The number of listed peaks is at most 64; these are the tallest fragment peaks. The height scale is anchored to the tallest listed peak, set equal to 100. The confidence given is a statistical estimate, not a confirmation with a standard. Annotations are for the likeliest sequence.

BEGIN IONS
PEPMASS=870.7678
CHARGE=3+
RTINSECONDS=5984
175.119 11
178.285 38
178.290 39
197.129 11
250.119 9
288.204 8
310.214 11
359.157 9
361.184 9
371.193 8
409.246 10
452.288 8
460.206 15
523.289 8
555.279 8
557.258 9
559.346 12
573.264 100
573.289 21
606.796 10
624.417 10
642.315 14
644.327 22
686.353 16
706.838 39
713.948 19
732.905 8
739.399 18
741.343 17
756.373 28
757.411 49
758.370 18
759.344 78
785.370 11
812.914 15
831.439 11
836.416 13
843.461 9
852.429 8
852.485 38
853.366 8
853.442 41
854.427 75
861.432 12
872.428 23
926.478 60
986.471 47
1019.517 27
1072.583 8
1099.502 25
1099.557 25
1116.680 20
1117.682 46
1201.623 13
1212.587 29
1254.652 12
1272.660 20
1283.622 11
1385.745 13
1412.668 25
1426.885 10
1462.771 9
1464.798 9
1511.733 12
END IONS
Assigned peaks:
573.26,y5
759.34,y6
926.48,b17++
986.47,y8
706.84,b13++
1212.59,b11
756.37,b14++
1019.52,b18++
1412.67,b13
1099.56,y9
1099.50,b10
872.43,y7
812.91,b15++
642.32,b12++
1511.73,b14
1283.62,b12
175.12,y1
606.80,b11++
361.18,y3
371.19,DAIA internal
Top hit: DRLIDQGDDAIAEVLNLWPDADR
Match confidence: secure
Alternatives: -
Theoretical neutral mass: 2609.2722 Da
Share of listed intensity explained: 43%
Bonds covered: 11 of 22
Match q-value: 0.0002
Protein: Dual-action ribosomal maturation protein DarP (darP, P0A8X1)
Organism: Escherichia coli
Observed mass: 2609.282 Da

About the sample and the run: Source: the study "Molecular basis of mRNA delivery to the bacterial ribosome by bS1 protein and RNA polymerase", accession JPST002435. Sampled organism(s): Escherichia coli. Sample conditions: fraction: peptide SEC fraction 8. Digest: trypsin. Instrument: Orbitrap Fusion Lumos; fragmentation: HCD.